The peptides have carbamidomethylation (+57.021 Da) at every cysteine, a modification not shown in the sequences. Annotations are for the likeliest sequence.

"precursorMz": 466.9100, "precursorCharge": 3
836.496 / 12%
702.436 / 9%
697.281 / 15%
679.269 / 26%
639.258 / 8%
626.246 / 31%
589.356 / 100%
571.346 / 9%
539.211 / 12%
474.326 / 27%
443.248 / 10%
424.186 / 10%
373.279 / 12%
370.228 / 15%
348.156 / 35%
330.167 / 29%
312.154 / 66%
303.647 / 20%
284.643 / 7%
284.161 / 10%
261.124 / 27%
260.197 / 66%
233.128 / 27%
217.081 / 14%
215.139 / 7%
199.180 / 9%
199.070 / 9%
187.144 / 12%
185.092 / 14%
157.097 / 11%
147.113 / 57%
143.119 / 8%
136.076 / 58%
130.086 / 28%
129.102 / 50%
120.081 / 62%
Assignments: 147.113 is y1, 260.197 is y2, 373.279 is y3, 187.144 is y3 2+, 474.326 is y4, 589.356 is y5, 702.436 is y6, 185.092 is b2, 348.156 is b3, 626.246 is b5, 697.281 is b6, 129.102 is y1-H2O, 130.086 is y1-NH3, 571.346 is y5-H2O, 679.269 is b6-H2O, 157.097 is a2, 199.070 is int. DT-H2O, 215.139 is int. TL, 217.081 is int. DT, 233.128 is int. PY-CO, 261.124 is int. PY, 312.154 is int. IDT-H2O, 330.167 is int. IDT, 424.186 is int. PYY, 443.248 is int. IDTL, 539.211 is int. PYYD, 136.076 is imm. Y
Match: SPYYDAIDTLLK (99%)
Modified residues: none
Error: +0.2 ppm
Explained intensity: 83%
Bonds covered: 9 of 11
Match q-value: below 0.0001
Protein match: Glucosyltransferase-S (gtfD, P49331)
Position in protein: 670-681
Species: Streptococcus mutans
Measured neutral mass: 1397.708 Da
Order not fixed by the main ion series: S1-P2, Y4-D5

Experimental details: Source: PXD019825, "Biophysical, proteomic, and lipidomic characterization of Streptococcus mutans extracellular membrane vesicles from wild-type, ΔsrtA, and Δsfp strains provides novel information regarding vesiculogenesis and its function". The origin of the sample is Streptococcus mutans serotype C. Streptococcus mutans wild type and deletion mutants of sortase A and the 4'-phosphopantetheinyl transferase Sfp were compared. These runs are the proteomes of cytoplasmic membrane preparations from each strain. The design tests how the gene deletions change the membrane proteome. The protein sample was treated with trypsin for digestion. Spectra were acquired on Q Exactive HF.